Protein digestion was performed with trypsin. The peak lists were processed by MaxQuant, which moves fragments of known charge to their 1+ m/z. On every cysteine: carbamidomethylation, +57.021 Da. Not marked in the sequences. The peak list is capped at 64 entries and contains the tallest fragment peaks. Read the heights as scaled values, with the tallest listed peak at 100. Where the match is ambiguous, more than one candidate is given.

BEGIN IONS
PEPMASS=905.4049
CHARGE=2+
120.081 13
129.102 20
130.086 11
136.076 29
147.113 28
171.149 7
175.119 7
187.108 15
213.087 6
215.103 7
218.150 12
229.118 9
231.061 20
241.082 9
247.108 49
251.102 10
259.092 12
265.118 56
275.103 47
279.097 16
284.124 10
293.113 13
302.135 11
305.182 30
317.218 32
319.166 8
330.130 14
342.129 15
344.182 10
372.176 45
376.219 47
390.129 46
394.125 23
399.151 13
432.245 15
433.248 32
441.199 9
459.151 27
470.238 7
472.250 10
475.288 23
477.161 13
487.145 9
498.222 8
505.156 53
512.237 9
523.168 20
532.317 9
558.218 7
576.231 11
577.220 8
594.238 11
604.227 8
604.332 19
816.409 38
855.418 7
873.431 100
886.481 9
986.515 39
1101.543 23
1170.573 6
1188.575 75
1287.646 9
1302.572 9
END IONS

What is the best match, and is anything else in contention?
* EYDDVSDLGPDEVASAK - firm, 99%

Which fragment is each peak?
y1 = 147.113, y2 = 218.150, y3 = 305.182, y4 = 376.219, y5 = 475.288, y6 = 604.332, y8 = 816.409, y9 = 873.431, y10 = 986.515, y11 = 1101.543, y12 = 1188.575, y13 = 1287.646, b2 = 293.113, b4 = 523.168, y1-H2O = 129.102, y1-NH3 = 130.086, y9-H2O = 855.418, y12-H2O = 1170.573, b2-H2O = 275.103, b3-H2O = 390.129, b4-H2O = 505.156, b5-H2O = 604.227, a2 = 265.118, internal-VS = 187.108, internal-PD = 213.087, internal-DV = 215.103, internal-DL = 229.118, internal-DD = 231.061, internal-YD-CO = 251.102, internal-YD = 279.097, internal-DVS-H2O = 284.124, internal-DVS = 302.135, internal-DDV = 330.130, internal-PDE = 342.129, internal-YDD = 394.125, internal-GPDE = 399.151, internal-PDEV = 441.199, internal-PDEVA = 512.237, Imm-Y = 136.076